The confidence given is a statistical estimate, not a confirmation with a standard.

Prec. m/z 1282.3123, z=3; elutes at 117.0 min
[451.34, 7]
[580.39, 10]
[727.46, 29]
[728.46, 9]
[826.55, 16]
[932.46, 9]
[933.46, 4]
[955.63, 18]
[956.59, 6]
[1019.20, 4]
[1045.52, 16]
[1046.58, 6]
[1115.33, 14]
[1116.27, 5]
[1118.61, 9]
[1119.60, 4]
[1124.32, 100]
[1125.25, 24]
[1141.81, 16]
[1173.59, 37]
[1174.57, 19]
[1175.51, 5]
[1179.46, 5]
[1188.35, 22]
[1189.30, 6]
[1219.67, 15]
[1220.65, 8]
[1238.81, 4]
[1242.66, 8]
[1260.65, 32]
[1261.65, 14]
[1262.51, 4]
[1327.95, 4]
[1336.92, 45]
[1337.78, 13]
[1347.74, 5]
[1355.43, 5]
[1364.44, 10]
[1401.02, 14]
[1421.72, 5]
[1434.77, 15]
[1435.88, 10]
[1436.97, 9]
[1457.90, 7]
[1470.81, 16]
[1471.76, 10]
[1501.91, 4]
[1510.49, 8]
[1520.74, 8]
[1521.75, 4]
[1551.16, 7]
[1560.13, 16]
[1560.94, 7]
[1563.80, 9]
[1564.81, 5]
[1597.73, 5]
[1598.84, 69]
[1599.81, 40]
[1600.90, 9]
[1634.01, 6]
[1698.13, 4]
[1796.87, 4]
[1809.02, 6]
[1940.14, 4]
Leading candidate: [TMTpro]-GYEDYLQSPLQPLMDNLESQTYEVFEK[TMTpro]
Estimated probability: 0.99
Modifications: a TMTpro tag on the N-terminus and a TMTpro tag on K27
Elemental formula: C161[13C]14H264N34[15N]4O56S
Mass error: +2.6 ppm
Explained intensity: 82%
Cleavages seen: 18 of 26
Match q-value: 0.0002
Source protein: Protein arginine N-methyltransferase 5 (PRMT5, O14744)
Location: 303-329
Species: Homo sapiens
Order not fixed by the main ion series: G1-Y5, P9-L10, P12-L13, D15-L17
Explained peaks: y1 at 451.34 | y2 at 580.39 | y3 at 727.46 | y3 iso1 at 728.46 | y4 at 826.55 | b5 at 932.46 | b5 iso1 at 933.46 | y5 at 955.63 | y5 iso1 at 956.59 | b6 at 1045.52 | b6 iso1 at 1046.58 | y16-H2O^2+ at 1115.33 | y6 at 1118.61 | y6 iso1 at 1119.60 | y16^2+ at 1124.32 | b17^2+ at 1141.81 | b7 at 1173.59 | b7 iso1 at 1174.57 | y17^2+ at 1188.35 | y7 at 1219.67 | y7 iso1 at 1220.65 | b8-H2O at 1242.66 | b8 at 1260.65 | b8 iso1 at 1261.65 | y20^2+ at 1336.92 | y8 at 1347.74 | b21^2+ at 1364.44 | y21^2+ at 1401.02 | y9 at 1434.77 | y9 iso1 at 1435.88 | b10 at 1470.81 | b10 iso1 at 1471.76 | b23^2+ at 1510.49 | b24^2+ at 1560.13 | y10 at 1563.80 | y10 iso1 at 1564.81 | b11 at 1598.84 | b11 iso1 at 1599.81 | b26^2+ at 1698.13 | b13 at 1809.02 | b14 at 1940.14

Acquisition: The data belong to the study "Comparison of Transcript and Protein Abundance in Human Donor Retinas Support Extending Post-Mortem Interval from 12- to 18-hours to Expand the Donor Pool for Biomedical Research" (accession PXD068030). Origin (species): Homo sapiens. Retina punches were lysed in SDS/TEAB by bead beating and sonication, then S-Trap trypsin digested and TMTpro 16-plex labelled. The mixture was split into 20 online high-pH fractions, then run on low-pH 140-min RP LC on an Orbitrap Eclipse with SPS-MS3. Sample conditions: material: retina (macular punch inferior to fovea); mixed in multiplex: post-mortem interval 12 h and 18 h, 7 donors; fraction: high pH fraction 29% acetonitrile. The digesting enzyme was trypsin. Acquisition: CID on Orbitrap Eclipse. Fragments were measured at unit resolution, so match them within 0.5 m/z.